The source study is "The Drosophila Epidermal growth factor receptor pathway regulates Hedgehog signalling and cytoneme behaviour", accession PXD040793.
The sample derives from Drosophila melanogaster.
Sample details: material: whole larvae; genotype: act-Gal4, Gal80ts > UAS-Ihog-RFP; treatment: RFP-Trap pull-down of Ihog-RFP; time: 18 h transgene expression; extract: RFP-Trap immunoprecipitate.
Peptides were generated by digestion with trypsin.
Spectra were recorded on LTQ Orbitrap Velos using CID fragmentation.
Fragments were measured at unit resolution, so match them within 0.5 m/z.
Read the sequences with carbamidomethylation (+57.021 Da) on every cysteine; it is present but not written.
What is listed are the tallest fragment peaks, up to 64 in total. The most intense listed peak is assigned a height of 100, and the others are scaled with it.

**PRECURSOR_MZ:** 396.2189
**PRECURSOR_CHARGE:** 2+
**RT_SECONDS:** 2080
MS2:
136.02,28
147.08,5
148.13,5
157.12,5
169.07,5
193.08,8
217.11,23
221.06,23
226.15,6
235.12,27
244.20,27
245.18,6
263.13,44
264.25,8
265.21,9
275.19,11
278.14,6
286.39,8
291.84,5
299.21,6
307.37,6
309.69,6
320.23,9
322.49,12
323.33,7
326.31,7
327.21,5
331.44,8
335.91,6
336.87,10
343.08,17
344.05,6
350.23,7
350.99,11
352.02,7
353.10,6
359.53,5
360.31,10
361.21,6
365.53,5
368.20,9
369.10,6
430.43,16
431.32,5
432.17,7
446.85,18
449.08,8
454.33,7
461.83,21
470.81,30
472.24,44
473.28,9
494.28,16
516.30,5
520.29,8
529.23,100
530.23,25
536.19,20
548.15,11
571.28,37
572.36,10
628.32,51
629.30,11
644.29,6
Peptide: YGVIDPK (confidence 75%); or YGVEVPK (confidence 15%)
The evidence is split between these peptides.
Neutral mass: 790.423 Da
Ions assigned for the leading candidate: 147.08: y1; 193.08: a2; 221.06: b2; 226.15: y2-H2O; 244.20: y2; 286.39: y5 2+; 320.23: b3; 454.33: y4-H2O; 472.24: y4; 473.28: y4 isotope; 520.29: a5; 548.15: b5; 571.28: y5; 572.36: y5 isotope; 628.32: y6; 629.30: y6 isotope